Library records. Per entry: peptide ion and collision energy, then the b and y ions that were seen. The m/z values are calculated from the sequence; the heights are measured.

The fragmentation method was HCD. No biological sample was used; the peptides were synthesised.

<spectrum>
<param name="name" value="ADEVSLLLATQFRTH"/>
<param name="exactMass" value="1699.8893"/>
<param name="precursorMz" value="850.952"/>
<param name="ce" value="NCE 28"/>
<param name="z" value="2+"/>
<mz_array>156.08 187.07 257.12 316.11 413.23 415.18 430.72 487.26 502.21 543.81 560.29 600.35 615.30 643.86 688.35 693.40 728.38 757.92 773.42 789.40 815.43 841.47 860.44 912.50 973.52 1013.55 1086.61 1141.61 1199.69 1286.72 1288.68 1385.79 1444.78 1545.83</mz_array>
<intensity_array>0.206 0.132 0.117 0.427 0.154 0.170 0.004 0.021 0.138 0.034 0.271 0.053 0.219 0.183 0.226 0.092 0.271 0.128 0.006 0.603 0.018 0.154 1.000 0.076 0.879 0.019 0.520 0.009 0.152 0.320 0.011 0.019 0.059 0.070</intensity_array>
<ion>"y1" "b2" "y2" "b3" "y3" "b4" "y7 2+" "y8 2+" "b5" "y9 2+" "y4" "y10 2+" "b6" "y11 2+" "y5" "y12 2+" "b7" "y13 2+" "b14 2+" "y6" "y14 2+" "b8" "y7" "b9" "y8" "b10" "y9" "b11" "y10" "y11" "b12" "y12" "b13" "b14"</ion>
</spectrum>

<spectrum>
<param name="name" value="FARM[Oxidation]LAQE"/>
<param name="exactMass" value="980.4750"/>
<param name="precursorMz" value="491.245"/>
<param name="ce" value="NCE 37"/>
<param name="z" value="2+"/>
<mz_array>148.06 219.11 261.63 276.12 318.17 347.16 353.69 375.21 417.71 417.72 522.25 635.33 706.37 763.38 834.41 834.43</mz_array>
<intensity_array>0.736 0.101 0.327 0.143 0.192 0.019 0.075 0.343 0.013 0.013 0.600 0.815 1.000 0.051 0.149 0.149</intensity_array>
<ion>"y1" "b2" "b4 2+" "y2" "b5 2+" "y3" "b6 2+" "b3" "y7 2+" "b7 2+" "b4" "b5" "b6" "y6" "y7" "b7"</ion>
</spectrum>

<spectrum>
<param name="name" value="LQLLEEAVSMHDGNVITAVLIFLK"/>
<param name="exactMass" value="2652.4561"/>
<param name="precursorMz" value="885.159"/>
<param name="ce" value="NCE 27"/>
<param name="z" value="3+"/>
<mz_array>147.11 242.15 260.20 355.23 407.27 468.32 633.43 770.45 803.54 818.90 879.48 904.59 929.02 964.54 1017.67 1029.06 1093.58 1150.12 1206.66</mz_array>
<intensity_array>0.126 1.000 0.113 0.527 0.195 0.064 0.122 0.071 0.093 0.109 0.226 0.202 0.157 0.178 0.137 0.172 0.336 0.469 0.646</intensity_array>
<ion>"y1" "b2" "y2" "b3" "y3" "b4" "y5" "y14 2+" "y7" "b15 2+" "y16 2+" "y8" "y17 2+" "y18 2+" "y9" "y19 2+" "y20 2+" "y21 2+" "y22 2+"</ion>
</spectrum>